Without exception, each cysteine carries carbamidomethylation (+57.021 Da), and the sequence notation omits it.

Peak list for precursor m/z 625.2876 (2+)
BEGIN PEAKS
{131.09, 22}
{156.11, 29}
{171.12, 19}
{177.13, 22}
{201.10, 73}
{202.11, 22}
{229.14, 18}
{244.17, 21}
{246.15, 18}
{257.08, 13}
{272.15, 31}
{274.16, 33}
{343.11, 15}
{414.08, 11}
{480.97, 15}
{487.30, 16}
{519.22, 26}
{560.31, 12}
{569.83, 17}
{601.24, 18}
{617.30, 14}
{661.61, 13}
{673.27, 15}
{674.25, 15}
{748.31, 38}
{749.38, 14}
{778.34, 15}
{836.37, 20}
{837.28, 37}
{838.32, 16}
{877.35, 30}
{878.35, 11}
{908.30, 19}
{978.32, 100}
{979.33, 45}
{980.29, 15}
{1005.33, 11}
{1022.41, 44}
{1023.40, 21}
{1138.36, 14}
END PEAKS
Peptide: DINAYNGEEPK (confidence 0.99)
Molecular formula: C53H80N14O21; Theoretical neutral mass: 1248.5622 Da; Precursor error: -1.3 ppm; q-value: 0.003; Measured neutral mass: 1248.561 Da
Peak identities:
mz,ion
201.10,a(2)
229.14,b(2)
244.17,y(2)
343.11,b(3)
414.08,b(4)
560.31,b(5)-17
673.27,y(6)
674.25,b(6)-17
748.31,b(7)
749.38,b(7) isotope
836.37,y(7)
877.35,b(8)
878.35,b(8) isotope

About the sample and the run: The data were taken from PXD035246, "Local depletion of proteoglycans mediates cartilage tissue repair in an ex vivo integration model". The origin of the sample is Sus scrofa domesticus. Conditions of this sample: material: articular cartilage explant; medium: SILAC DMEM with 10% dialyzed FBS, heavy arginine and lysine. Digested with trypsin. Acquired on Orbitrap Fusion Lumos with HCD. The fragment scans are low resolution (about ±0.5 m/z).